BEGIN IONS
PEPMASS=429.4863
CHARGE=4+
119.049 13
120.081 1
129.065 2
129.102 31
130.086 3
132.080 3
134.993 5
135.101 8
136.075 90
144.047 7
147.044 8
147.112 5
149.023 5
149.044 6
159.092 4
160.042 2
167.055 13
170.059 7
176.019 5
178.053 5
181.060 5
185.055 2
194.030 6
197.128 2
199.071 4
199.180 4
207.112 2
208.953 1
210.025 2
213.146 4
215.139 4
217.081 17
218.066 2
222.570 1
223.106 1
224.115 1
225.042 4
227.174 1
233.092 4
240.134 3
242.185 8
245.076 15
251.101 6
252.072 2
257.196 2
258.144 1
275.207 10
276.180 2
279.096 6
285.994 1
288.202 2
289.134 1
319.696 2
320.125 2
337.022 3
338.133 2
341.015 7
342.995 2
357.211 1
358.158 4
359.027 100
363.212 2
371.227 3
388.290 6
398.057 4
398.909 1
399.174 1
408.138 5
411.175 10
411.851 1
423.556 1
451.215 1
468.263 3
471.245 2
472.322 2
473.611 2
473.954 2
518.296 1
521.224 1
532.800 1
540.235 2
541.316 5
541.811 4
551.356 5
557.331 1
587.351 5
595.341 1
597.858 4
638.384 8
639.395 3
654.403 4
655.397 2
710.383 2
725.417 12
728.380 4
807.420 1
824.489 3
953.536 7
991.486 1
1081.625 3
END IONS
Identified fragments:
- 147.112: y1 +K
- 275.207: y2 +K
- 388.290: y3 +L
- 551.356: y4 +Y
- 276.180: y4++
- 638.384: y5 +S
- 319.696: y5++
- 725.417: y6 +S
- 363.212: y6++
- 824.489: y7 +V
- 953.536: y8 +E
- 1081.625: y9 +K
- 541.316: y9++
- 597.858: y10++ +I
- 398.909: y10+++
- 654.403: y11++ +I
- 279.096: b2 +YD
- 408.138: b3 +E
- 521.224: b4 +I
- 129.102: y1-H2O
- 130.086: y1-NH3
- 257.196: y2-H2O
- 468.263: y8-H2O++
- 532.800: y9-NH3++
- 251.101: a2
- 320.125: internal SSY-H2O
- 338.133: internal SSY
- 357.211: internal KEV
- 358.158: internal DEI
- 371.227: internal IKE
- 451.215: internal SSYL
- 471.245: internal DEII
- 136.075: imm Y
Possible sequences:
1. YDEIIKEVSSYLKK (99%)
Molecular formula: C79H127N17O25 | Matched intensity: 40% | Bonds covered: 12 of 13 | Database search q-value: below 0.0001 | Measured neutral mass: 1713.916 Da | Order not fixed by the main ion series: Y1-D2

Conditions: The sample was obtained from Arabidopsis thaliana. Enzyme: trypsin.